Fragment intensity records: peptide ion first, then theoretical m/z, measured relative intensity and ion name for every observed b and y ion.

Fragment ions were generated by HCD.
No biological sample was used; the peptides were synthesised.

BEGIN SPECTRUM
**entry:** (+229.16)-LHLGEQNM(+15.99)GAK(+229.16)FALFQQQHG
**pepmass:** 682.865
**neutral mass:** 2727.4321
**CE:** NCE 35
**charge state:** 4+
m/z, RelativeIntensity [%], Annotation
213.098, 62, y2
240.660, 17, b2²⁺
297.202, 8, b3²⁺
325.713, 28, b4²⁺
341.157, 8, y3
343.254, 26, b1
390.234, 40, b5²⁺
454.264, 46, b6²⁺
469.215, 6, y4
480.313, 100, b2
511.285, 36, b7²⁺
551.976, 7, b11³⁺
584.803, 12, b8²⁺
593.397, 24, b3
597.274, 6, y5
600.999, 9, b12³⁺
613.313, 9, b9²⁺
624.678, 13, b13³⁺
648.832, 3, b10²⁺
650.419, 32, b4
662.373, 8, b14³⁺
716.899, 13, y10²⁺
744.342, 21, y6
752.417, 9, y11²⁺
779.461, 38, b5
780.928, 36, y12²⁺
827.461, 9, b11²⁺
854.446, 7, y13²⁺
857.426, 18, y7
907.520, 12, b6
911.467, 10, y14²⁺
928.464, 15, y8
936.514, 6, b13²⁺
993.056, 4, b14²⁺
1021.563, 7, b7
1068.528, 4, y17²⁺
1075.532, 10, y9
END SPECTRUM

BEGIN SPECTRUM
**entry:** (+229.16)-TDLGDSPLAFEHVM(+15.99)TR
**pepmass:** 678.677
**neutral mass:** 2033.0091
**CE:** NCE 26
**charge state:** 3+
m/z, RelativeIntensity [%], Annotation
175.119, 32, y1
330.168, 44, y5²⁺
394.690, 12, y6²⁺
423.202, 16, y3
468.224, 32, y7²⁺
503.742, 48, y8²⁺
522.270, 32, y4
608.811, 56, y10²⁺
652.327, 88, y11²⁺
659.329, 88, y5
731.377, 72, b5
756.880, 32, b12²⁺
788.372, 60, y6
806.414, 36, b13²⁺
818.409, 92, b6
935.440, 100, y7
1006.477, 52, y8
1028.546, 36, b8
1099.583, 44, b9
1375.694, 12, b11
END SPECTRUM

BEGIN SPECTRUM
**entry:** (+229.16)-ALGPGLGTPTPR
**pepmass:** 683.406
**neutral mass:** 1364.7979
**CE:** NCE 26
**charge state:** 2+
m/z, RelativeIntensity [%], Annotation
175.119, 12, y1
272.172, 19, y2
301.207, 90, b1
414.291, 97, b2
448.253, 4, y9²⁺
470.272, 19, y4
471.313, 67, b3
533.306, 3, y11²⁺
571.320, 5, y5
625.387, 11, b5
628.341, 23, y6
738.471, 26, b6
741.425, 5, y7
795.493, 16, b7
798.447, 4, y8
895.500, 64, y9
896.540, 68, b8
952.521, 100, y10
1065.605, 66, y11
1094.641, 29, b10
END SPECTRUM